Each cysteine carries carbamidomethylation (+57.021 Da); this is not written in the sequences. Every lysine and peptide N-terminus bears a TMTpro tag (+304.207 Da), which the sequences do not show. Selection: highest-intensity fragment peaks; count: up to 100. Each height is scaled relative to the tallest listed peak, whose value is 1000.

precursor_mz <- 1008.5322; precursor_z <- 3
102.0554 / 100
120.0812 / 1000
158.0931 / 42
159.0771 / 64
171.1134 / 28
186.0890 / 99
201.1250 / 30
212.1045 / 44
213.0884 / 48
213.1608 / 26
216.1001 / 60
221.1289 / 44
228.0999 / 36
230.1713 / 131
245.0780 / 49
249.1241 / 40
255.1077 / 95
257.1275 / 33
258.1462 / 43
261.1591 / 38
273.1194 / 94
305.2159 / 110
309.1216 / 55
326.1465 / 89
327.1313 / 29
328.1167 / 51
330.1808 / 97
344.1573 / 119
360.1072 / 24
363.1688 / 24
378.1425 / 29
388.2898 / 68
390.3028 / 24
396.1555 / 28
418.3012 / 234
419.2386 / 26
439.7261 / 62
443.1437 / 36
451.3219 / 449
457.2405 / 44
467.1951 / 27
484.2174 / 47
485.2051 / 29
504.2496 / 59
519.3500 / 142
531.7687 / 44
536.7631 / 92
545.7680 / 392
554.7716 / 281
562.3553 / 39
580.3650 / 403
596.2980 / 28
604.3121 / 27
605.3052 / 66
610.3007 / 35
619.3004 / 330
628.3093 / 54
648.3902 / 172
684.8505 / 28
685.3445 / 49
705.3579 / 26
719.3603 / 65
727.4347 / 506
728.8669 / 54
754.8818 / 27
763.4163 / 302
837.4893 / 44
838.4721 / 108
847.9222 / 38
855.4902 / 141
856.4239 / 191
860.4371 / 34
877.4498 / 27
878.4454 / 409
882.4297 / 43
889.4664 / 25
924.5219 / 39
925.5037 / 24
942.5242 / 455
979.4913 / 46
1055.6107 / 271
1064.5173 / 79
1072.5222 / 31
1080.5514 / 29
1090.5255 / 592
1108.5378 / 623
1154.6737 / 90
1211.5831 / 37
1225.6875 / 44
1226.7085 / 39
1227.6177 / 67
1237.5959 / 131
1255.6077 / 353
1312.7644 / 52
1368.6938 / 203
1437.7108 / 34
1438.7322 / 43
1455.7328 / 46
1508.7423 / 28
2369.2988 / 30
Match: LTEDDETFLSANASAVLSQFEK
Probability: 99%
Competing matches: none
PTMs: only the fixed ones; Elemental formula: C121[13C]14H213N27[15N]4O46; Bond coverage: 17 of 21; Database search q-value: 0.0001; Source protein: Protein LZIC (Lzic, Q8K3C3); Position in protein: 145-166; Protein's organism: Mus musculus; Neutral mass: 3022.575 Da; Residues whose order the peaks leave open: E6-T7, A11-A13, S14-A15
Peaks accounted for:
102.06	imm E
120.08	imm F
158.09	AN-CO internal
159.08	SA internal
171.11	AV internal
186.09	AN internal
201.13	LS internal
213.16	VL internal
216.10	SQ internal
221.13	TF-CO internal
245.08	ED internal
249.12	TF internal
255.11	SAN-H2O internal
257.13	ANA internal
258.15	SAV internal
261.16	FL internal
273.12	SAN internal
305.22	whole tag
344.16	SANA internal
360.11	EDD internal
363.17	SQF internal
390.30	a1
418.30	b1
419.24	y4-H2O^2+
451.32	y1
519.35	b2
562.36	y2-H2O
580.37	y2
648.39	b3
727.43	y3
763.42	b4
837.49	y4-H2O
838.47	y4-NH3
855.49	y4
860.44	b5-H2O
878.45	b5
924.52	y5-H2O
925.50	y5-NH3
942.52	y5
1055.61	y6
1090.53	b7-H2O
1108.54	b7
1154.67	y7
1227.62	a8
1237.60	b8-H2O
1255.61	b8
1312.76	y9
1368.69	b9
1437.71	b10-H2O
1455.73	b10
1508.74	b11-H2O

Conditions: Sample source (organism): Mus musculus. Sample details: material: medial prefrontal cortex. The proteins had been digested by trypsin. Analysis was carried out on Orbitrap Fusion Lumos.